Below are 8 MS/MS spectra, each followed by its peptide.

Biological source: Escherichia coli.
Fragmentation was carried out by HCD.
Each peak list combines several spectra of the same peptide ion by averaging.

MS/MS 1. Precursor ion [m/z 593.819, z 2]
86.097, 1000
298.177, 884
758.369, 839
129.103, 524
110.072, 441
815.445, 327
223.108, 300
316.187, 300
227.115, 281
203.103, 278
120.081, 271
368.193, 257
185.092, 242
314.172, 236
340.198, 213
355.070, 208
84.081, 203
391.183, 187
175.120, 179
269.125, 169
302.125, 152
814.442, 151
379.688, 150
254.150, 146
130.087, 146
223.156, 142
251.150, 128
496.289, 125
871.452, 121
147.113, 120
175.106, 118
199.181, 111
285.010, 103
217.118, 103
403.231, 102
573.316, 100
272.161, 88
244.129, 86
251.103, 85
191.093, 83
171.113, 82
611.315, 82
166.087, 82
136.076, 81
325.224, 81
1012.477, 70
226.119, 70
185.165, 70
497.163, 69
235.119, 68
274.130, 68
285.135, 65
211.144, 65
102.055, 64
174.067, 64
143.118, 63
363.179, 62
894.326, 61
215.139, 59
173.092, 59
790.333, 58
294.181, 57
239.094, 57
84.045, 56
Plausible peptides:
* TTIIPGNVKDE | 90%
Modified residues: none
Calculated monoisotopic mass: 1185.6241 Da
Bond coverage: 4 of 10
Order not fixed by the main ion series: P5-V8, K9-E11
Assignments:
84.045,immonium E-H2O
84.081,immonium K-NH3
86.097,immonium L/I
102.055,immonium E
175.106,a2
185.092,b2-H2O
203.103,b2
269.125,int. PGN
298.177,b3-H2O
316.187,b3
368.193,int. PGNV
379.688,y7(2+)
391.183,y3
496.289,int. PGNVK
611.315,int. PGNVKD
758.369,y7
871.452,y8

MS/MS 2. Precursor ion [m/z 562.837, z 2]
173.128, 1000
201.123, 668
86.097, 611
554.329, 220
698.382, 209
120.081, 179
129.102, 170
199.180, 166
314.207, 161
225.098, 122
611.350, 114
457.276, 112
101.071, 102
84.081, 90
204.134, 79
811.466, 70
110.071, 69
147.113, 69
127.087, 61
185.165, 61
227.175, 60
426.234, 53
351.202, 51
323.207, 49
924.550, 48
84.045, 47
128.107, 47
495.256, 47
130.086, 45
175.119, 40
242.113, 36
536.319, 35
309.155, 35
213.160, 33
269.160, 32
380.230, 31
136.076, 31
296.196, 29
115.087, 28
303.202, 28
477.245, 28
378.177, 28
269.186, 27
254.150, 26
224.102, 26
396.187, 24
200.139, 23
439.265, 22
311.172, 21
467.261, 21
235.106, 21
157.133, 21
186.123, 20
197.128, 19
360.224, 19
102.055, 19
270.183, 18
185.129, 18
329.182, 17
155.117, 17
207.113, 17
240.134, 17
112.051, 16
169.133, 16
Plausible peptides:
* TVLLSGPPGVGK | 99%
Modified residues: none
Calculated monoisotopic mass: 1123.6601 Da
Bond coverage: 10 of 11
Order not fixed by the main ion series: T1-V2
Assignments:
84.081,immonium K-NH3
86.097,immonium L/I
129.102,y1-H2O
130.086,y1-NH3
147.113,y1
173.128,a2
185.165,int. VL-CO
186.123,y2-H2O
199.180,int. LL-CO
201.123,b2
204.134,y2
213.160,int. VL
224.102,int. SGP-H2O
227.175,int. LL
242.113,int. SGP
254.150,int. PGV
296.196,b3-H2O
303.202,y3
309.155,int. GPPG
311.172,int. PGVG
314.207,b3
351.202,int. PPGV
360.224,y4
457.276,y5
554.329,y6
611.350,y7
698.382,y8
811.466,y9
924.550,y10

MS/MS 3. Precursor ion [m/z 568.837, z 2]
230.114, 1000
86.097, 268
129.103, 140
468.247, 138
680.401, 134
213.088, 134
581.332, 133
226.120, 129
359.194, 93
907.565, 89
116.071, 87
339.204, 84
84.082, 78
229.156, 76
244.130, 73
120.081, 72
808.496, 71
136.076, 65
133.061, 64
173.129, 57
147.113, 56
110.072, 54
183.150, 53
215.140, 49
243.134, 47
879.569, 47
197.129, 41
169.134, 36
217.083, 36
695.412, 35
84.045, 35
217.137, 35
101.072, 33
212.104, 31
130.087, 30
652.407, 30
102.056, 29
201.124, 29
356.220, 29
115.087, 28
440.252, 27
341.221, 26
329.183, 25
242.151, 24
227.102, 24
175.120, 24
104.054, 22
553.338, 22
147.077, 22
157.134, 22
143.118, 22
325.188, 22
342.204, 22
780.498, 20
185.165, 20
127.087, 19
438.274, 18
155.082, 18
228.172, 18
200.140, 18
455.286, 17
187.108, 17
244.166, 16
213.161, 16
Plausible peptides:
* TQAIPALPTPK | 90%
Modified residues: none
Calculated monoisotopic mass: 1135.6601 Da
Bond coverage: 4 of 10
Order not fixed by the main ion series: T1-Q2, A3-L7, P8-T9
Assignments:
84.045,immonium Q-NH3
84.082,immonium K-NH3
86.097,immonium L/I
101.072,immonium Q
129.103,y1-H2O
130.087,y1-NH3
147.113,y1
212.104,b2-H2O
213.088,b2-NH3
230.114,b2
244.166,y2
695.412,b7
907.565,y9

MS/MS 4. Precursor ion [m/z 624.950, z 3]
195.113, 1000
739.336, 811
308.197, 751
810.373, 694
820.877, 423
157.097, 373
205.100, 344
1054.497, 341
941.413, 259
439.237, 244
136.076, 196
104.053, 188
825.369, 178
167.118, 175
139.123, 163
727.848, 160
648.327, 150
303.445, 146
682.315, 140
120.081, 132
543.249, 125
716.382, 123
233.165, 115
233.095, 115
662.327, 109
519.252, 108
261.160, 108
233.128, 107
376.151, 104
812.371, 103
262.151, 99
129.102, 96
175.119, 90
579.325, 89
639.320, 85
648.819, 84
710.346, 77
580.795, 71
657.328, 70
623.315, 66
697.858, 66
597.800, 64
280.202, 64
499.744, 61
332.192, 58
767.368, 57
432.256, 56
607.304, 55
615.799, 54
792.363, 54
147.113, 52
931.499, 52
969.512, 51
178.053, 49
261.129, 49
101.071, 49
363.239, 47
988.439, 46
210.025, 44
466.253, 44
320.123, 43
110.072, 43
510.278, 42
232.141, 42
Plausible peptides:
* TMGEMYNDSKHFSIGR | 99%
Modified residues: none
Calculated monoisotopic mass: 1871.8295 Da
Bond coverage: 11 of 15
Order not fixed by the main ion series: T1-M2, N7-D8, S9-K10, S13-I14
Assignments:
104.053,immonium M
110.072,immonium H
120.081,immonium F
136.076,immonium Y
175.119,y1
205.100,a2
232.141,y2
233.095,b2
432.256,y4
466.253,y8(2+)
579.325,y5
580.795,y10(2+)
662.327,y11(2+)
716.382,y6
727.848,y12(2+)
792.363,y13(2+)
820.877,y14(2+)
931.499,y8

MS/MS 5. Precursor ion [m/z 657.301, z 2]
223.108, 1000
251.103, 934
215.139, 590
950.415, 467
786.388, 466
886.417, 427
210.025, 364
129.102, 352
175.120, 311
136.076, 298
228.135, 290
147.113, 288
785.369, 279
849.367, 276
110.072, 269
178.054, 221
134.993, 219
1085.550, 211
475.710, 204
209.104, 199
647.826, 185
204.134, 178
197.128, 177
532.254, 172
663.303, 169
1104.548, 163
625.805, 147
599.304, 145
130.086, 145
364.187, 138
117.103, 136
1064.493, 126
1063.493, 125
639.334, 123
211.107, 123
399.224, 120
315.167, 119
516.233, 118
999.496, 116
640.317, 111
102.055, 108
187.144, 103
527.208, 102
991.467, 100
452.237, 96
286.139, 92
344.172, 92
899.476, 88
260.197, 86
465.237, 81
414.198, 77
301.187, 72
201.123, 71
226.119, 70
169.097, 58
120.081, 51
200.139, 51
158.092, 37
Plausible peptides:
* SYITGEFGHM(+15.99)R | 99%
Modified residues: oxidation on M10
Calculated monoisotopic mass: 1312.5870 Da
Bond coverage: 6 of 10
Order not fixed by the main ion series: S1-Y2, G5-E6, G8-M10
Assignments:
102.055,immonium E
110.072,immonium H
120.081,immonium F
136.076,immonium Y
158.092,y1-NH3
175.120,y1
223.108,a2
251.103,b2
364.187,b3
452.237,y4-CH4SO
465.237,b4
475.710,y8(2+)
516.233,y4
532.254,y9(2+)
599.304,y5-CH4SO
663.303,y5
785.369,y7-CH4SO
849.367,y7
886.417,y8-CH4SO
950.415,y8
999.496,y9-CH4SO
1063.493,y9
1064.493,y9 M+1

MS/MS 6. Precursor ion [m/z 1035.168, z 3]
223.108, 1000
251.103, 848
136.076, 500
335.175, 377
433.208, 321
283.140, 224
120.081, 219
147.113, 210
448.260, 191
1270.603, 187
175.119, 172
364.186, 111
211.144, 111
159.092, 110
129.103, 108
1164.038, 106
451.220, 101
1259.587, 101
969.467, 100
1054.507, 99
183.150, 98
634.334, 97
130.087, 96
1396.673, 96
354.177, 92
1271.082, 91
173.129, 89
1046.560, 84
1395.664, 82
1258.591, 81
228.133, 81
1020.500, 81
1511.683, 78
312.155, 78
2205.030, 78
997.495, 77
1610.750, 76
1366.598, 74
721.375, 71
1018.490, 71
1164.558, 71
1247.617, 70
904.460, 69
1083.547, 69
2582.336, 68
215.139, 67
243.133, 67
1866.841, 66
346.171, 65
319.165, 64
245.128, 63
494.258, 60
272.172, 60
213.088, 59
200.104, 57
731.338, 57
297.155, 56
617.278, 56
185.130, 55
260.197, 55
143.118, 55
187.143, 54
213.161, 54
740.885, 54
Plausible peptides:
* SYLSLGGVSMGIAGSIVDHN(+0.98)FFESWLGMK | 99%
Modified residues: deamidation on N20
Calculated monoisotopic mass: 3102.4831 Da
Bond coverage: 15 of 28
Order not fixed by the main ion series: S1-Y2, G6-V8, S9-I16, N20-F21, F22-E23, G27-M28
Assignments:
120.081,immonium F
129.103,y1-H2O
130.087,y1-NH3
136.076,immonium Y
147.113,y1
159.092,immonium W
185.130,int. IA
213.161,int. IV
223.108,a2
228.133,int. LGG
251.103,b2
335.175,y3
346.171,b3-H2O
364.186,b3
433.208,b4-H2O
448.260,y4
451.220,b4
634.334,y5
721.375,y6
997.495,y8
1164.038,y21(2+)
1164.558,y21(2+) M+1
1259.587,y10
1270.603,y24(2+)
1396.673,y11
1511.683,y12
1610.750,y13

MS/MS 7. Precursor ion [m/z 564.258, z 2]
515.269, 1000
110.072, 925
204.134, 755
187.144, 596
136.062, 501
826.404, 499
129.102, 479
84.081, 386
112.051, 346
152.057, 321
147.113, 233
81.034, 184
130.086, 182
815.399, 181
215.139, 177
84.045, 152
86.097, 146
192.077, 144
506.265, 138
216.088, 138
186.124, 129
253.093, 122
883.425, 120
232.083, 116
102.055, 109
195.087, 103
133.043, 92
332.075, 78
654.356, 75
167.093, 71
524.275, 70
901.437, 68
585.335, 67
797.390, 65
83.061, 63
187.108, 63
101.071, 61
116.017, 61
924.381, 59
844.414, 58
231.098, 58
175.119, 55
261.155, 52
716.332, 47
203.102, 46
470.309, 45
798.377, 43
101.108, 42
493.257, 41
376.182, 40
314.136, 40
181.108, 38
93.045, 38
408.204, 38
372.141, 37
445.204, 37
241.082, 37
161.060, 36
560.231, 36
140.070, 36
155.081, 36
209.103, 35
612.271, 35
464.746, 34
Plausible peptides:
* TIVRDS(+79.97)GDGK | 99%
Modified residues: phosphorylation on S6
Calculated monoisotopic mass: 1126.5020 Da
Bond coverage: 6 of 9
Order not fixed by the main ion series: T1-I2, V3-R4, G7-D8
Assignments:
84.081,immonium K-NH3
86.097,immonium L/I
101.108,immonium K
129.102,y1-H2O
130.086,y1-NH3
147.113,y1
186.124,y2-H2O
187.108,y2-NH3
187.144,a2
204.134,y2
215.139,b2
376.182,y4
408.204,y8-H3PO4(2+)
445.204,y5-H3PO4
464.746,y9-H3PO4(2+)
470.309,b4
515.269,p-H3PO4(2+)
560.231,y6-H3PO4
585.335,b5
654.356,b6-H3PO4
716.332,y7-H3PO4
815.399,y8-H3PO4
826.404,b8-H3PO4
883.425,b9-H3PO4
924.381,b8

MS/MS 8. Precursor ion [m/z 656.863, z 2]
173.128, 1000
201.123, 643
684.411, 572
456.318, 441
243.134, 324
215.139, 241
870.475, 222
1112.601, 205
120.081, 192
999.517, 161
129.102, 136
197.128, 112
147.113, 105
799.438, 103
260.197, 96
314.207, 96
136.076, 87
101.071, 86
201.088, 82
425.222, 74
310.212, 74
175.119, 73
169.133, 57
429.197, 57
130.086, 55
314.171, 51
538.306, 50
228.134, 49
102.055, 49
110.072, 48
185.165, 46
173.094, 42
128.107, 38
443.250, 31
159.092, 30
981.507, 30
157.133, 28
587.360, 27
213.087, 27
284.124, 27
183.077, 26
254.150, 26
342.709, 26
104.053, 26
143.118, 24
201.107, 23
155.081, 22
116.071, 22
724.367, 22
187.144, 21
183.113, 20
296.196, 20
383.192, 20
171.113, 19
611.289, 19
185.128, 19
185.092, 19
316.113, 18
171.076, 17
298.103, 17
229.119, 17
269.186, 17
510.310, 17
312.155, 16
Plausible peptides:
* TVLEADPMPVIK | 99%
Modified residues: none
Calculated monoisotopic mass: 1311.7108 Da
Bond coverage: 9 of 11
Order not fixed by the main ion series: T1-V2, P9-V10
Assignments:
102.055,immonium E
104.053,immonium M
129.102,y1-H2O
130.086,y1-NH3
147.113,y1
169.133,int. PV-CO
173.094,int. EA-CO
173.128,a2
183.077,int. EA-H2O
183.113,b2-H2O
185.092,int. DP-CO
197.128,int. PV
201.088,int. EA
201.123,b2
213.087,int. DP
215.139,int. LE-CO
243.134,int. LE
260.197,y2
284.124,int. ADP
296.196,b3-H2O
298.103,int. EAD-H2O
310.212,int. PVI
314.171,int. LEA
314.207,b3
316.113,int. EAD
342.709,y6(2+)
425.222,int. PMPV
429.197,int. LEAD
443.250,b4
456.318,y4
538.306,int. PMPVI
587.360,y5
684.411,y6
799.438,y7
870.475,y8
981.507,y9-H2O
999.517,y9
1112.601,y10